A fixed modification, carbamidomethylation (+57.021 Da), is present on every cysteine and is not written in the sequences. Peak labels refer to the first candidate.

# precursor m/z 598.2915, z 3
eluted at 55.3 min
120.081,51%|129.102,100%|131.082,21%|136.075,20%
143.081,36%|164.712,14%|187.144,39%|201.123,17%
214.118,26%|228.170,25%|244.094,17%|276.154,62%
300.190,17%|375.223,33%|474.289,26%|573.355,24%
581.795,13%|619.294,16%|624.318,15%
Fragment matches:
* 276.154 = y2 +KE
* 375.223 = y3 +V
* 474.289 = y4 +V
* 573.355 = y5 +V
* 143.081 = b2 +AA
* 214.118 = b3 +A
* 201.123 = TV internal
* 228.170 = VK internal
* 300.190 = TVV internal
* 120.081 = imm. F
Best match: AAAFEEQENETVVVKE
Confidence: 0.90
Next best: nothing close
PTMs: none; Precursor mass error: -0.0 ppm; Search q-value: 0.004; Protein: Talin-1 (TLN1, Q9Y490); Position in protein: 2477-2492; Species: Homo sapiens

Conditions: The sample was obtained from Homo sapiens. Cleavage enzyme: trypsin. Instrument = LTQ Orbitrap Elite; fragmentation = HCD.